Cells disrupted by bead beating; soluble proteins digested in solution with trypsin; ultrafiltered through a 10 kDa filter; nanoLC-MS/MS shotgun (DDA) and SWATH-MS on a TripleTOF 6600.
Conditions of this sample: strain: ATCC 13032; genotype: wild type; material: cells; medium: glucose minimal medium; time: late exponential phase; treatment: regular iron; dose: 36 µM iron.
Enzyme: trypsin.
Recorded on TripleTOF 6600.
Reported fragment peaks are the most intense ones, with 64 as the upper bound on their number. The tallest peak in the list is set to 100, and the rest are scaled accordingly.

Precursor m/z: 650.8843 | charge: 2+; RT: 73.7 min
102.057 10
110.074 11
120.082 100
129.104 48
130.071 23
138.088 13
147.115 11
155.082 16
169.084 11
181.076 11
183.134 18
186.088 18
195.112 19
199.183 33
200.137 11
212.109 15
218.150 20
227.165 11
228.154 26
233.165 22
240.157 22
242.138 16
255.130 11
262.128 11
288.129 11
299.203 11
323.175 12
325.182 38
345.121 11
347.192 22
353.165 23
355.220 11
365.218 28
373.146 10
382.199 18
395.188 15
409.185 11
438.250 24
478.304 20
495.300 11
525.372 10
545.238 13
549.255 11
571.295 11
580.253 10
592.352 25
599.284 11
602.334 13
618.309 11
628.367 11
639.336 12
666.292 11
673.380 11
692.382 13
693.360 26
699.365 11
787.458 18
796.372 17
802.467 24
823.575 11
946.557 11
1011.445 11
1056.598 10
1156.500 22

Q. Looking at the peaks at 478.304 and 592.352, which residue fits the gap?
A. The separation is 114.048, consistent with asparagine (N) at residue mass 114.043.

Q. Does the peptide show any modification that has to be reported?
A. Modifications to report: none.

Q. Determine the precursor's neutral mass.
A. With 1.00728 as the proton mass, (m/z − 1.00728) × 2 = 1299.754 Da.

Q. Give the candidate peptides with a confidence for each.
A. IIQSGPLNLFAK
Match probability: 99%

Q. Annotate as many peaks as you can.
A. immonium F = 120.082 | y(1)-H2O+ = 129.104 | y(1)+ = 147.115 | a(2)+ = 199.183 | y(2)+ = 218.150 | y(3)+ = 365.218 | y(4)+ = 478.304 | y(5)+ = 592.352 | y(7)+ = 802.467 | y(10)-H2O+ = 1056.598

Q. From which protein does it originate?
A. tRNA (guanine-N(7)-)-methyltransferase (trmB, Q8NLS3), residues 170 to 181.

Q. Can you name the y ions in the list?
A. y1, y2, y3, y4, y5 and y7.